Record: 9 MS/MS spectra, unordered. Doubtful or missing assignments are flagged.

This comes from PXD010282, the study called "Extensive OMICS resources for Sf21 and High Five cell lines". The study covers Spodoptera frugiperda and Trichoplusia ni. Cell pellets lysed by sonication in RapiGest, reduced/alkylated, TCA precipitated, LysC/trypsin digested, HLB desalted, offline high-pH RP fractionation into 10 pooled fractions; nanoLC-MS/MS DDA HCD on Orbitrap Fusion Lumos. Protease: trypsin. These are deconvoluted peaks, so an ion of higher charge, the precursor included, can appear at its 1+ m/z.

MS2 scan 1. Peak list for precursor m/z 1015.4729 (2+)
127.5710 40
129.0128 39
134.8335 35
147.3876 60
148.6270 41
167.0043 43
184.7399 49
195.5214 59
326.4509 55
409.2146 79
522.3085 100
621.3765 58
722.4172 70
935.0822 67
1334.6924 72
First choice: [+42.0106]-TENSGTTAM[+15.9949]EDLTVLSFR
ID confidence: 0.60
Close rivals: other (0.40)
Explained peaks: 522.3085: y_4 | 409.2146: y_3 | 1334.6924: y_12-CH4SO | 722.4172: y_6 | 621.3765: y_5

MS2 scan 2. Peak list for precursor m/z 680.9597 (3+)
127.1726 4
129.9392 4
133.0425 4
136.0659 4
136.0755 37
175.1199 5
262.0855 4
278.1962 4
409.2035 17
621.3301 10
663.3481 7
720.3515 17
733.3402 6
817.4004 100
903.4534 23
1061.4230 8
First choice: GVDHNQSC[+57.0215]YYPSC[+57.0215]IANR
ID confidence: 0.90
Close rivals: none
Error: -0.3 ppm
Explained peaks: 817.4004: y_7 | 136.0755: imm Y | 720.3515: y_6 | 409.2035: y_7^2 | 1061.4230: b_9 | 175.1199: y_1 | 133.0425: imm C(cam)

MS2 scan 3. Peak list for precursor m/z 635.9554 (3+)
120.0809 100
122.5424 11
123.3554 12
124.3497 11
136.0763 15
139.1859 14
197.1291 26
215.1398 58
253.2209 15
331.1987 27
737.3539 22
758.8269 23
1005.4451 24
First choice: ELFSYFNHMVMGSTDK
ID confidence: 0.60
Close rivals: other (0.40)
Explained peaks: 120.0809: imm F | 215.1398: a_2 | 1005.4451: y_9 | 758.8269: y_13^2 | 737.3539: y_7 | 136.0763: imm Y

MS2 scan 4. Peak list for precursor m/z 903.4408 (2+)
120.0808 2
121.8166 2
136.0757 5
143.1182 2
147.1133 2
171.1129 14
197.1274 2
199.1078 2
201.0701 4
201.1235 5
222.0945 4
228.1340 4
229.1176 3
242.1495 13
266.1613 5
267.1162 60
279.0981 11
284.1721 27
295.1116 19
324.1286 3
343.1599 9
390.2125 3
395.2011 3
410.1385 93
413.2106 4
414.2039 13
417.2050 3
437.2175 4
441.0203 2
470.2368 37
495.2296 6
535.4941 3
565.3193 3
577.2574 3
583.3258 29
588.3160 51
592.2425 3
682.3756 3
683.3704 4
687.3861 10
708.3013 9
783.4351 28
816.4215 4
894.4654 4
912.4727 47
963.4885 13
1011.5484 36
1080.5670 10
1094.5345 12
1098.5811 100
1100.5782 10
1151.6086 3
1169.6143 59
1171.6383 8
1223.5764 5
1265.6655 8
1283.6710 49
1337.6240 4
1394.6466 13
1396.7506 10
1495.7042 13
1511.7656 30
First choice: MYDLNASVETVLGEHK
ID confidence: 0.99
Close rivals: none
Error: +0.3 ppm; Source protein: Mitotic checkpoint protein BUB3 (LOC113506938, A0A7E5WXL3)
Explained peaks: 1098.5811: y_10 | 410.1385: b_3 | 267.1162: a_2 | 1169.6143: y_11 | 1283.6710: y_12 | 912.4727: y_8 | 470.2368: y_4 | 1011.5484: y_9 | 1511.7656: y_14 | 583.3258: y_5 | 783.4351: y_7 | 284.1721: y_2 | 295.1116: b_2 | 171.1129: int. LG | 279.0981: int. YD | 1080.5670: y_10-H2O | 1396.7506: y_13 | 708.3013: b_6 | 343.1599: int. DLN | 1265.6655: y_12-H2O | 201.1235: int. TV | 136.0757: imm Y | 1223.5764: b_11 | 266.1613: y_2-H2O | 894.4654: y_8-H2O | 413.2106: y_3 | 437.2175: int. LGEH | 228.1340: int. LN | 324.1286: int. GEH | 1151.6086: y_11-H2O | 229.1176: int. DL | 395.2011: y_3-H2O | 565.3193: y_5-H2O | 143.1182: int. LG-CO | 147.1133: y_1

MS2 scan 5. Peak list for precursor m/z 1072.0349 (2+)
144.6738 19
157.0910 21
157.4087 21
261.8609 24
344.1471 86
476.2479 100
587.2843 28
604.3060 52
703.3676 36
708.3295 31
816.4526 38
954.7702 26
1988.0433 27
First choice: IDDIANSENVQQLVQGANSK
ID confidence: 0.90
Close rivals: none
Error: -0.0 ppm; Source protein: Receptor expression-enhancing protein (LOC113496064, A0A7E5VS40)
Explained peaks: 476.2479: y_5 | 344.1471: b_3 | 604.3060: y_6 | 816.4526: y_8 | 703.3676: y_7 | 587.2843: y_6-NH3

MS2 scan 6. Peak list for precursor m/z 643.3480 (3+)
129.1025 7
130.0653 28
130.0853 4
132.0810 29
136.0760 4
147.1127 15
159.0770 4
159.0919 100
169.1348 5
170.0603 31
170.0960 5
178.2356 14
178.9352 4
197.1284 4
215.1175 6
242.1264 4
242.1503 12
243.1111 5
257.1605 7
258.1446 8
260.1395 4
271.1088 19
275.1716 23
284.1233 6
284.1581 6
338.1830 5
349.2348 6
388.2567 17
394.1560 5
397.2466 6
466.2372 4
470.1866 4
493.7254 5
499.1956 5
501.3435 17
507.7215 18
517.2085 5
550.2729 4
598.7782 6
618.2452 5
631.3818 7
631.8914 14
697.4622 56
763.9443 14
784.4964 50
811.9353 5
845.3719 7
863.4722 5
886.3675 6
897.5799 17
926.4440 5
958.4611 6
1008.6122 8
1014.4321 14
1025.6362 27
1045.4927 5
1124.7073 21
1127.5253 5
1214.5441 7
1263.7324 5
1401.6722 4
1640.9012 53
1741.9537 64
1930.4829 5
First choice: WTDYTHVQISPVLLQK
ID confidence: 0.99
Close rivals: none
Error: +0.9 ppm; Source protein: Double-strand break repair protein (LOC113508569, A0A7E5X4T8)
Explained peaks: 159.0919: imm W | 1741.9537: y_15 | 697.4622: y_6 | 1640.9012: y_14 | 784.4964: y_7 | 1025.6362: y_9 | 275.1716: y_2 | 1124.7073: y_10 | 507.7215: b_8-NH3^2 | 388.2567: y_3 | 501.3435: y_4 | 897.5799: y_8 | 147.1127: y_1 | 1014.4321: b_8-NH3 | 242.1503: int. QI | 258.1446: y_2-NH3 | 1008.6122: y_9-NH3 | 631.3818: y_11^2 | 257.1605: y_2-H2O | 129.1025: y_1-H2O | 1214.5441: b_10-NH3 | 349.2348: y_6^2 | 397.2466: int. ISPV | 169.1348: int. PV-CO | 1127.5253: b_9-NH3 | 517.2085: int. DYTH | 338.1830: int. THV | 136.0760: imm Y | 130.0853: y_1-NH3 | 197.1284: int. PV | 260.1395: a_2

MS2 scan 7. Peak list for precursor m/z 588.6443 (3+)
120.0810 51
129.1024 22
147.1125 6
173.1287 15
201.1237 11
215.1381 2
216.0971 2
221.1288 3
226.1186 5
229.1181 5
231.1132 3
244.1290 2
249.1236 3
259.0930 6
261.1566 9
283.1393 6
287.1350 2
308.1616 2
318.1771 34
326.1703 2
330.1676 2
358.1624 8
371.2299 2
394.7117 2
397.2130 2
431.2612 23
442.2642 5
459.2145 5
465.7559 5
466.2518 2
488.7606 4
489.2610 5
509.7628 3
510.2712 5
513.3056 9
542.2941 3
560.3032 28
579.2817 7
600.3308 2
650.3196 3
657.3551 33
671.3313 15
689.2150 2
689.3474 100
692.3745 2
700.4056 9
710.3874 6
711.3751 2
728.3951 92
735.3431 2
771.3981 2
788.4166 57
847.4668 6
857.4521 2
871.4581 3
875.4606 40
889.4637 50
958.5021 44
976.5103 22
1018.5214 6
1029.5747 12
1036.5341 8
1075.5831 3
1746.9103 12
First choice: KLEAASGAFTVEEIGNK
ID confidence: 0.99
Close rivals: none
Error: +0.5 ppm; Source protein: Nucleolar GTP-binding protein 2 (LOC113501444, A0A7E5WCK4)
Explained peaks: 689.3474: y_6 | 728.3951: b_8 | 788.4166: y_7 | 120.0810: imm F | 889.4637: y_8 | 958.5021: b_10-H2O | 875.4606: b_9 | 318.1771: y_3 | 657.3551: b_7 | 560.3032: y_5 | 431.2612: y_4 | 129.1024: y_1-H2O | 976.5103: b_10 | 671.3313: y_6-H2O | 173.1287: int. TV-CO | 201.1237: int. TV | 261.1566: y_2 | 513.3056: b_5 | 1036.5341: y_9 | 358.1624: int. VEE | 847.4668: a_9 | 259.0930: int. EE | 1018.5214: y_9-H2O | 710.3874: b_8-H2O | 147.1125: y_1 | 229.1181: int. VE | 489.2610: b_10^2+i | 442.2642: b_4 | 488.7606: b_10^2 | 509.7628: y_9-H2O^2 | 231.1132: int. FT-H2O | 221.1288: int. FT-CO | 542.2941: y_5-H2O | 871.4581: y_8-H2O | 1075.5831: b_11 | 249.1236: int. FT | 287.1350: int. AASG | 371.2299: b_3 | 600.3308: b_6 | 394.7117: y_7^2 | 771.3981: y_7-NH3 | 711.3751: b_8-NH3 | 857.4521: b_9-H2O | 330.1676: int. TVE | 216.0971: int. ASG | 244.1290: y_2-NH3

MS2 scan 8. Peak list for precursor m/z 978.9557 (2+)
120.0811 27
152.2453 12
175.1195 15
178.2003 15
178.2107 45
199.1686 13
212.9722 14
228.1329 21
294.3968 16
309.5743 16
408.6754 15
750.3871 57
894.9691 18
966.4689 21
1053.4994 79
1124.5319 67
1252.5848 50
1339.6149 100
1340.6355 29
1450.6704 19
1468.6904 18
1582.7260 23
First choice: GGLFNESQASTDSNNLFR
ID confidence: 0.99
Close rivals: none
Error: -0.2 ppm; Source protein: Uncharacterized protein LOC113494787 (LOC113494787, A0A7E5VL76)
Explained peaks: 1339.6149: y_12 | 1053.4994: y_9 | 1124.5319: y_10 | 750.3871: y_6 | 1252.5848: y_11 | 120.0811: imm F | 1582.7260: y_14 | 966.4689: y_8 | 228.1329: b_3 | 1450.6704: y_13-H2O | 1468.6904: y_13 | 175.1195: y_1

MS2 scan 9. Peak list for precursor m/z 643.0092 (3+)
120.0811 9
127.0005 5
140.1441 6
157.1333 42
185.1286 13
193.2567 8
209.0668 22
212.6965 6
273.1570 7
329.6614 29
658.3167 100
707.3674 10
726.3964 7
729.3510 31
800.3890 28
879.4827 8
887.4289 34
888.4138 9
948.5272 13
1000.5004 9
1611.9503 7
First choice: AIEASLASIALSAAPEEAGR
ID confidence: 0.90
Close rivals: none
Error: -0.0 ppm; Source protein: Ankyrin repeat domain-containing protein 13D (LOC113499069, A0A7E5W3M9)
Explained peaks: 658.3167: y_6 | 157.1333: a_2 | 887.4289: y_9 | 729.3510: y_7 | 329.6614: y_6^2 | 800.3890: y_8 | 185.1286: b_2 | 1000.5004: y_10